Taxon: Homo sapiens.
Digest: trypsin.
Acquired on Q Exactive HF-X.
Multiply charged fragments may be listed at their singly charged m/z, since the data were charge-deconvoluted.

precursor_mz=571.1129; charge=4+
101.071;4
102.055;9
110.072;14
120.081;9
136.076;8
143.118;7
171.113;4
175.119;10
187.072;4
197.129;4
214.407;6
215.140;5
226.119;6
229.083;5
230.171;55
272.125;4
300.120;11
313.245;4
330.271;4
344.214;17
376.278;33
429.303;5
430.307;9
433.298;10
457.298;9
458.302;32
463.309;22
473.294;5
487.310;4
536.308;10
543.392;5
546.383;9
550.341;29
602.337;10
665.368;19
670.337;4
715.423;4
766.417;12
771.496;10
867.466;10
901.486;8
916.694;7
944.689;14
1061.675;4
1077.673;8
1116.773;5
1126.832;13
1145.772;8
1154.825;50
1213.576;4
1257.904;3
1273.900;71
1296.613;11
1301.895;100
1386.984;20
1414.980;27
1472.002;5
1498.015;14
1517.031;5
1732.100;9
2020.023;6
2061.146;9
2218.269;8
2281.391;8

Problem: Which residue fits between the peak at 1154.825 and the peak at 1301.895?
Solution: That is a gap of 147.070, so it matches phenylalanine (F) (residue mass 147.068).

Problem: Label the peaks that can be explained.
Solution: 1301.90 (b5) | 1273.90 (a5) | 230.17 (tag ion) | 1154.83 (b4) | 376.28 (y1) | 550.34 (y3) | 1414.98 (b6) | 463.31 (y2) | 1386.98 (a6) | 665.37 (y4) | 944.69 (b2) | 1498.02 (b7-H2O) | 1126.83 (a4) | 766.42 (y5) | 867.47 (y6) | 1732.10 (b9) | 120.08 (imm. F) | 916.69 (a2) | 215.14 (int IT) | 197.13 (int IT-H2O)

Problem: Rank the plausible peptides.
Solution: [+229.1629]-K[+229.1629]K[+229.1629]PLFITTDSSK[+229.1629]
Est. probability: 0.99

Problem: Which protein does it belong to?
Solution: Lysine-specific demethylase 3B (KDM3B, Q7LBC6), residues 689 to 700.

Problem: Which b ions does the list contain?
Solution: b2, b4, b5, b6 and b9.